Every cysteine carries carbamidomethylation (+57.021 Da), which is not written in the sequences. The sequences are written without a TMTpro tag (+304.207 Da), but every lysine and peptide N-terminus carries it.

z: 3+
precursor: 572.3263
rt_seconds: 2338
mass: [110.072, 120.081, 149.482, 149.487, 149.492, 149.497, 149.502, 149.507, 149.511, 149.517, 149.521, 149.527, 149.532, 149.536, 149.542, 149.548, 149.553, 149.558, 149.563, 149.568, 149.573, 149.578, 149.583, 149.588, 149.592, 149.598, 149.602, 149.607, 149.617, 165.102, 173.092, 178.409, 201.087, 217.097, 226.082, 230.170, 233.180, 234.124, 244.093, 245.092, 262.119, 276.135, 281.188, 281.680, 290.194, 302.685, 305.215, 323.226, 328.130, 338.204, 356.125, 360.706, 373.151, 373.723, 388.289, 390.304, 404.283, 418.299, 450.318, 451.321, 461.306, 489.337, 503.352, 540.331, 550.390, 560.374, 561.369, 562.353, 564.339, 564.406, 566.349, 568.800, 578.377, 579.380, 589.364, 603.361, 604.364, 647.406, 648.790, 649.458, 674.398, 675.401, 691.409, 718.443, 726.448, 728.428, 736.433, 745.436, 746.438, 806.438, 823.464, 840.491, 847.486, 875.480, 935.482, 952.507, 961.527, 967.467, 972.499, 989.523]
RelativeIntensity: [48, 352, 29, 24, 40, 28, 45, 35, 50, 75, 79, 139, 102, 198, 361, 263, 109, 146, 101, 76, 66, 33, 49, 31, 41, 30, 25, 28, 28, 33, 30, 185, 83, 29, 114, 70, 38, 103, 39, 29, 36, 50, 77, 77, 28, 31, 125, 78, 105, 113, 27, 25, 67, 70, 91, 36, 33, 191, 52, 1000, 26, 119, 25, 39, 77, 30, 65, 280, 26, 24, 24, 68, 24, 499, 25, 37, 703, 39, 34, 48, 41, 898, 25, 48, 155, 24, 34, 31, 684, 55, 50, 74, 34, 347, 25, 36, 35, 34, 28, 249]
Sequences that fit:
1. LADAAENFQK: confident
Mods: only the fixed ones
Formula: C64[13C]14H125N15[15N]4O23
Theoretical neutral mass: 1713.9547 Da
Protein: Voltage-dependent calcium channel subunit alpha-2/delta-2 (CACNA2D2, Q9NY47)
Position in protein: 137-146
Taxon: Homo sapiens
What each peak is: 451.321 = y1 | 579.380 = y2 | 290.194 = y2++ | 726.448 = y3 | 840.491 = y4 | 418.299 = b1 | 489.337 = b2 | 604.364 = b3 | 675.401 = b4 | 746.438 = b5 | 875.480 = b6 | 989.523 = b7 | 561.369 = y2-H2O | 562.353 = y2-NH3 | 281.680 = y2-NH3++ | 823.464 = y4-NH3 | 952.507 = y5-NH3 | 728.428 = b5-H2O | 972.499 = b7-NH3 | 390.304 = a1 | 647.406 = a4 | 718.443 = a5 | 847.486 = a6 | 961.527 = a7 | 173.092 = internal AE-CO | 201.087 = internal AE | 226.082 = internal EN-H2O | 234.124 = internal NF-CO | 244.093 = internal EN | 262.119 = internal NF | 276.135 = internal FQ | 120.081 = Imm-F | 305.215 = tag ion

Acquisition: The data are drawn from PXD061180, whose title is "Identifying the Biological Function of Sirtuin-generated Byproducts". The sample was prepared from Homo sapiens. Experimental condition: strain: HCT116; material: cell lysate; extract: soluble fraction after 48-58 °C heat gradient; multiplexed treatments: water control, O-acetyl-ADP-ribose, ADP-ribose, nicotinamide, NAD, AMP (1 mM each). Proteins were proteolysed with trypsin. The fragmentation method was HCD, and the measurements were made on Orbitrap Fusion Lumos.